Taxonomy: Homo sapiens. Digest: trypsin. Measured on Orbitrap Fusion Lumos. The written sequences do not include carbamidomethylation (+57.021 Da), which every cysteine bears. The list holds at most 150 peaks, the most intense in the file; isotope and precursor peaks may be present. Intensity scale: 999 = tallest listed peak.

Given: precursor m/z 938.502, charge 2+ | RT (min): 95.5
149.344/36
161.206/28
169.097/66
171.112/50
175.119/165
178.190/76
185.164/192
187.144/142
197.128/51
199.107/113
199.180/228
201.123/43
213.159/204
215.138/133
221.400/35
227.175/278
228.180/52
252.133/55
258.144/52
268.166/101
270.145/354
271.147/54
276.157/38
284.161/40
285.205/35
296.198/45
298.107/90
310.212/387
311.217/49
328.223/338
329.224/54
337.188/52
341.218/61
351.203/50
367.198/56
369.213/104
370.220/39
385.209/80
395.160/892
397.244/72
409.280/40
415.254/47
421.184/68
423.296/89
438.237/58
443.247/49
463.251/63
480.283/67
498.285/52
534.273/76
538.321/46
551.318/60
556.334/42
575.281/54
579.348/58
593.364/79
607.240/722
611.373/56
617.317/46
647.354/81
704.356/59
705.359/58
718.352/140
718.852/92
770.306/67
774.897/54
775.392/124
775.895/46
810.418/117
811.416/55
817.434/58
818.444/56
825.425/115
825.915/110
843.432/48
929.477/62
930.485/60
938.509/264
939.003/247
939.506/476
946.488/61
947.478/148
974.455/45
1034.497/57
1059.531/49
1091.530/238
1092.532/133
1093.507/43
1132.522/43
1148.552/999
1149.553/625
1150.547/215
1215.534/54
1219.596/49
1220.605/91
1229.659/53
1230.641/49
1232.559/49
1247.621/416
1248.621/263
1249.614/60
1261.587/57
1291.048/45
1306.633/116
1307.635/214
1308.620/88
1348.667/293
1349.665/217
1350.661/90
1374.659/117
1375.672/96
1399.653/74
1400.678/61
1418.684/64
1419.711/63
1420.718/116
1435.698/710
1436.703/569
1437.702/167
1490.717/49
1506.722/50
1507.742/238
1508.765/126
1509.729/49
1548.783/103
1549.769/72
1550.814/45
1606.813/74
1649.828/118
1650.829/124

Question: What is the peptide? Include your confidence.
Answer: ILTISTVGGSHYLLMDR
P(correct): 99%
Other candidates: -

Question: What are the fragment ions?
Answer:
ion	m/z
y1	175.119
y3	421.184
y4	534.273
y5	647.354
y6	810.418
y7	947.478
y9	1091.530
y10	1148.552
y11	1247.621
y12	1348.667
y13	1435.698
y13^2+	718.352
y14	1548.783
y14^2+	774.897
y15	1649.828
y15^2+	825.425
b2	227.175
b3	328.223
b12	1229.659
y13-NH3	1418.684
b3-H2O	310.212
b4-H2O	423.296
b6-H2O	611.373
a2	199.180
precursor^2+	938.509
int. LT-CO	187.144
int. LT-H2O	197.128
int. IS	201.123
int. LT	215.138
int. TVG	258.144
int. LTIS	415.254
b2 M+1	228.180
b3-H2O M+1	311.217
b3 M+1	329.224
y13^2+ M+1	718.852
y6 M+1	811.416
precursor^2+ M+1	939.003
precursor^2+ M+2	939.506
y9 M+1	1092.532
y10 M+1	1149.553
y10 M+2	1150.547
y11 M+1	1248.621
y11 M+2	1249.614
y12 M+1	1349.665
y12 M+2	1350.661
y13 M+1	1436.703
y13 M+2	1437.702
y15 M+1	1650.829
Looks chimeric with: TPAVSISCLELSNNLEK (2+), giving b2 199.107, b3 270.145, y2 276.157, b4 369.213, y6 704.356, b9 929.477, y8 946.488, y10 1219.596, y11 1306.633, y12 1419.711